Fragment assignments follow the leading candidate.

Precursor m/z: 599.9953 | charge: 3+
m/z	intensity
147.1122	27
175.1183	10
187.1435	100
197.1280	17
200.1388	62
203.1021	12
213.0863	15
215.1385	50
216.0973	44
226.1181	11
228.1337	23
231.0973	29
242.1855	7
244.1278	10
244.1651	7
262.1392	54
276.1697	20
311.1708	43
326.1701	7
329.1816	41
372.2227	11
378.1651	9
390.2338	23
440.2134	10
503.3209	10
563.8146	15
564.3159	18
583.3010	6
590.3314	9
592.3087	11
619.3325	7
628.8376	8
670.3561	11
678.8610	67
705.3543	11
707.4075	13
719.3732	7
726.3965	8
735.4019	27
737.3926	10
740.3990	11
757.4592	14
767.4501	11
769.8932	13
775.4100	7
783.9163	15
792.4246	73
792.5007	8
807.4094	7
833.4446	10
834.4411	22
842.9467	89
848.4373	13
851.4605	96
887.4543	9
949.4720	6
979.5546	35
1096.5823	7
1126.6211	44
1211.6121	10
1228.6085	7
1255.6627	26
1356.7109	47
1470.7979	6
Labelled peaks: y1 +K at 147.1122, y2 +D at 262.1392, y3 +K at 390.2338, y4 +L at 503.3209, y6 +GF at 707.4075, y8 +GS at 851.4605, y9 +K at 979.5546, y10 +F at 1126.6211, y10^2+ at 563.8146, y11 +E at 1255.6627, y12 +T at 1356.7109, y12^2+ at 678.8610, y13^2+ +I at 735.4019, y14^2+ +N at 792.4246, y15^2+ +T at 842.9467, b2 +IT at 215.1385, b3 +N at 329.1816, y2-18 at 244.1278, y3-18 at 372.2227, y8-18 at 833.4446, y8-17 at 834.4411, y11-18^2+ at 619.3325, y13-18^2+ at 726.3965, y14-17^2+ at 783.9163, b2-18 at 197.1280, b3-18 at 311.1708, a2 at 187.1435, int NI-28 at 200.1388, int TE-28 at 203.1021, int TE-18 at 213.0863, int TN at 216.0973, int NI at 228.1337, int TE at 231.0973, int LK at 242.1855, int FK at 276.1697, int TEF at 378.1651, y10^2+ isotope at 564.3159
Candidate sequences:
  ITNITEFKGSGFLKDK, 99%
Modifications: none
Elemental formula: C82H132N20O25
Calculated monoisotopic mass: 1796.9672 Da
Intensity explained: 83%
Cleavages seen: 13 of 15
Taxon: Flavobacterium johnsoniae
Neutral mass: 1796.964 Da

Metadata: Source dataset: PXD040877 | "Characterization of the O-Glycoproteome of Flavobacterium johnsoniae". Sample species: Flavobacterium johnsoniae UW101. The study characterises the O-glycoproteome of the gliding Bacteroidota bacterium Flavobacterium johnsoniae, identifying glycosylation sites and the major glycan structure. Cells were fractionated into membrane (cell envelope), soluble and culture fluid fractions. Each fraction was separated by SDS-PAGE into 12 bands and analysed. Sample conditions: strain: UW101; extract: SDS-PAGE gel bands, trypsin digest. The enzyme used for digestion was trypsin. Instrument | Orbitrap Fusion Lumos.